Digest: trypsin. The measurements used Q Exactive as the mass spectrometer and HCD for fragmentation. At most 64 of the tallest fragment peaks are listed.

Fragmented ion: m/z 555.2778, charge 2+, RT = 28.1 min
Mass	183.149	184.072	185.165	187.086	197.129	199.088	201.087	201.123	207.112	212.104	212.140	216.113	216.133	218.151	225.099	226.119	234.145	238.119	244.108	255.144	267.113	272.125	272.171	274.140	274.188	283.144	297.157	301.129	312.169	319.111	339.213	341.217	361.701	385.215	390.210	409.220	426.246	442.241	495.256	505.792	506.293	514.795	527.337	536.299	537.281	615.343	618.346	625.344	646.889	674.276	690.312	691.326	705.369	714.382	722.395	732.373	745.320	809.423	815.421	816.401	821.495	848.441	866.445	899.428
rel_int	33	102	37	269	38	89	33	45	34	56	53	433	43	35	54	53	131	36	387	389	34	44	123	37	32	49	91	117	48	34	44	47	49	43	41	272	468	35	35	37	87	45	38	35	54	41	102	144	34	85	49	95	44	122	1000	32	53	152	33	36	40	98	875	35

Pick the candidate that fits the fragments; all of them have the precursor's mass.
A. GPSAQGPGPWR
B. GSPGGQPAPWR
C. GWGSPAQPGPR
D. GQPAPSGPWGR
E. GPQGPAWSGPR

C

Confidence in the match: 0.99
Matched peaks: 272.171: y2, 426.246: y4, 625.344: y6, 722.395: y7, 361.701: y7++, 809.423: y8, 866.445: y9, 244.108: b2, 301.129: b3, 255.144: y2-NH3, 312.169: y3-NH3, 409.220: y4-NH3, 537.281: y5-NH3, 705.369: y7-NH3, 848.441: y9-H2O, 216.113: a2, 226.119: int QP, 297.157: int PAQ